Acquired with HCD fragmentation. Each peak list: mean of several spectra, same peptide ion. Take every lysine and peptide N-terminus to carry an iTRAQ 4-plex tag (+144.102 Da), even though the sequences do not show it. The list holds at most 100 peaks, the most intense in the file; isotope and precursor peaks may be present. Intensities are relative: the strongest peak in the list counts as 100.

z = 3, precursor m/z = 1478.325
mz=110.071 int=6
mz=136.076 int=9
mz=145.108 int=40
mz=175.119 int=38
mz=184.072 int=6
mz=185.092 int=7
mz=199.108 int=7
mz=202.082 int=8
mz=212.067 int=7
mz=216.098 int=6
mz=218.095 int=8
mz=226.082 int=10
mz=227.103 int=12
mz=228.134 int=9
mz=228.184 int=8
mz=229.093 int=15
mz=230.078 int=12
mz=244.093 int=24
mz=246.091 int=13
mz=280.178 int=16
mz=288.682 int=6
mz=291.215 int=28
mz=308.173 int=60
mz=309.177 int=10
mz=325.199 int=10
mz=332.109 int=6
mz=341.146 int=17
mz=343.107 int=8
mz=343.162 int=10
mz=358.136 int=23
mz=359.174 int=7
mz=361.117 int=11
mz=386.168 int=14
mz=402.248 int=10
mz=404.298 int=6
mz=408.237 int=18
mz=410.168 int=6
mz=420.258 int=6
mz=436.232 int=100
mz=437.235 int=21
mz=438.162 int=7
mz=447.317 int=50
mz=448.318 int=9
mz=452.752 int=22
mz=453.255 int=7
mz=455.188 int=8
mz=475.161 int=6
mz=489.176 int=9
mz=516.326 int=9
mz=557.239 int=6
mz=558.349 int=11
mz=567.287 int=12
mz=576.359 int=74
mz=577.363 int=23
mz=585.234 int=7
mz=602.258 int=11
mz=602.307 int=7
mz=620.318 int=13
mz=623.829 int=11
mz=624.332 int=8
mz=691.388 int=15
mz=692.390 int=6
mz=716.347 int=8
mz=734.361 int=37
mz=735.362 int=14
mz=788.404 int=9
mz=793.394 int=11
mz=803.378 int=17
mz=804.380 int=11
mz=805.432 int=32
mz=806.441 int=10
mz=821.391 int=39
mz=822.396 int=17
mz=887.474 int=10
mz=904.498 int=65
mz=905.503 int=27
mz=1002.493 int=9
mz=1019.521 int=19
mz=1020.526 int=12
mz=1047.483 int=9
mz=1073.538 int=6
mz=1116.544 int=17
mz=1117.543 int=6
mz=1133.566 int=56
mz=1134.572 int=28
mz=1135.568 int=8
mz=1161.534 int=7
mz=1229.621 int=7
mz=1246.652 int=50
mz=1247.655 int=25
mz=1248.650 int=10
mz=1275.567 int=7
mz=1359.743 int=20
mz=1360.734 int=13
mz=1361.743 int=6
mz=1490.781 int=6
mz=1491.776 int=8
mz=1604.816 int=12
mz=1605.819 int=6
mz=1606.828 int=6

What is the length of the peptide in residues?
A total of 35 residues.

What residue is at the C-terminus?
Arginine, written R.

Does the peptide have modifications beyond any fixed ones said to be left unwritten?
No reportable modification.

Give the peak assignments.
- y1, 175.119
- y2, 447.317
- y3, 576.359
- y3++, 288.682
- y4, 691.388
- y5, 805.432
- y6, 904.498
- y6++, 452.752
- y7, 1019.521
- y8, 1133.566
- y8++, 567.287
- y9, 1246.652
- y9++, 623.829
- y10, 1359.743
- y11, 1490.781
- y12, 1604.816
- b1, 308.173
- b2, 436.232
- b4, 620.318
- b5, 734.361
- b6, 821.391
- b8, 1047.483
- b9, 1161.534
- b10, 1275.567
- y3-H2O, 558.349
- y5-NH3, 788.404
- y6-NH3, 887.474
- y7-NH3, 1002.493
- y8-NH3, 1116.544
- y9-NH3, 1229.621
- b4-H2O, 602.307
- b5-H2O, 716.347
- b6-H2O, 803.378
- a1, 280.178
- a2, 408.237
- a6, 793.394
- internal SN-H2O, 184.072
- internal PS, 185.092
- internal PE-CO, 199.108
- internal SN, 202.082
- internal EN-CO, 216.098
- internal MN-CO, 218.095
- internal EN-H2O, 226.082
- internal PE, 227.103
- internal IN, 228.134
- internal NN, 229.093
- internal ND, 230.078
- internal EN, 244.093
- internal MN, 246.091
- internal DTD, 332.109
- internal PEN, 341.146
- internal DIN, 343.162
- internal ENN, 358.136
- internal NMI, 359.174
- internal NDM, 361.117
- internal PSNS, 386.168
- internal EK, 402.248
- internal PENN, 455.188
- internal NDMN, 475.161
- internal NENM, 489.176
- internal PENNF, 602.258
- imm(Y), 136.076
- tag ion, 145.108
- b1 13C, 309.177
- b2 13C, 437.235
- y2 13C, 448.318
- y6++ 13C, 453.255
- y3 13C, 577.363
- y9++ 13C, 624.332
- y4 13C, 692.390
- b5 13C, 735.362
- b6-H2O 13C, 804.380
- y5 13C, 806.441
- b6 13C, 822.396
- y6 13C, 905.503
- y7 13C, 1020.526
- y8-NH3 13C, 1117.543
- y8 13C, 1134.572
- y8 13C2, 1135.568
- y9 13C, 1247.655
- y9 13C2, 1248.650
- y10 13C, 1360.734
- y10 13C2, 1361.743
- y11 13C, 1491.776
- y12 13C, 1605.819
- y12 13C2, 1606.828

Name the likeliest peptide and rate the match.
YQPSNSPENNFNDMNNMDTDINENMIINDVNDEKR
Confidence: 99%

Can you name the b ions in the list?
b1, b2, b4, b5, b6, b8, b9 and b10.

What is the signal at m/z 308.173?
That peak, m/z 308.173, is b1: the first residue (Y), charge 1+.